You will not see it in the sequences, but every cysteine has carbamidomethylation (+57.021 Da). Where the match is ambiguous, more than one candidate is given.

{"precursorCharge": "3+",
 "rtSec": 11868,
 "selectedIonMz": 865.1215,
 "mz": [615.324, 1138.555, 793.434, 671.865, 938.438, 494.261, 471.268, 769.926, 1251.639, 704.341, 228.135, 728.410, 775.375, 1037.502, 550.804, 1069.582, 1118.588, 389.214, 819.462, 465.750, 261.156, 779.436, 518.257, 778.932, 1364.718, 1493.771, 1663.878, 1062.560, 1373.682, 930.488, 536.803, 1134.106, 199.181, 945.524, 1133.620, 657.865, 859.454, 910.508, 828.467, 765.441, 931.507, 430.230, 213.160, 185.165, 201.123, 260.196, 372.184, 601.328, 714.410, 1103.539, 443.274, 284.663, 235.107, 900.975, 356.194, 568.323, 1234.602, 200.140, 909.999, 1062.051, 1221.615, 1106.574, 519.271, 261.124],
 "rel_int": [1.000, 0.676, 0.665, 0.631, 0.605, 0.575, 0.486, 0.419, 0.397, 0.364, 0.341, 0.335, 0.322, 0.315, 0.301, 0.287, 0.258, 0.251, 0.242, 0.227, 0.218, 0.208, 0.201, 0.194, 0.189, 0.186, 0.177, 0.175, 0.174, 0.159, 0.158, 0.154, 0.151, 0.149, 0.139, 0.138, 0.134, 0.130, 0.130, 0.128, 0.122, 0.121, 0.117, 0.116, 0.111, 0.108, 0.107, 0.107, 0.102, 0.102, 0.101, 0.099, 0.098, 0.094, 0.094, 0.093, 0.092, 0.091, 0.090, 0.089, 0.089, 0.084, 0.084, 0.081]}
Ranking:
* GRGSLPPQHGLELLTVYAWEQGGK (high, 99%)
Formula: C117H181N33O34
Calculated monoisotopic mass: 2592.3449 Da
Mass error: -0.8 ppm
Neutral mass: 2592.343 Da
Residues whose order the peaks leave open: G1-S4, P7-Q8, G22-K24
Explained peaks: int(SL) 201.12, int(YA) 235.11, y3 261.16, b6²⁺ 284.66, y4 389.21, a5 443.27, b9²⁺ 465.75, b5 471.27, b10²⁺ 494.26, y5 518.26, b11²⁺ 550.80, b6 568.32, b12²⁺ 615.32, b13²⁺ 671.87, y6 704.34, b14²⁺ 728.41, a8 765.44, b15-H2O²⁺ 769.93, y7 775.38, b15²⁺ 778.93, b15²⁺ iso1 779.44, b8 793.43, b16-H2O²⁺ 819.46, b16²⁺ 828.47, prec-NH3³⁺ 859.45, y16²⁺ 900.98, b17²⁺ 910.00, b17²⁺ iso1 910.51, b9 930.49, y8 938.44, b18²⁺ 945.52, y9 1037.50, y19²⁺ 1062.05, y19²⁺ iso1 1062.56, y20²⁺ 1118.59, y10 1138.56, y11-NH3 1234.60, y11 1251.64, y12 1364.72, y13 1493.77, y15 1663.88

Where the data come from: The sample comes from Homo sapiens. Sample conditions: material: high-grade serous ovarian tumour tissue; clinical group: high-grade serous ovarian cancer. The digestion used trypsin. Ions fragmented via HCD.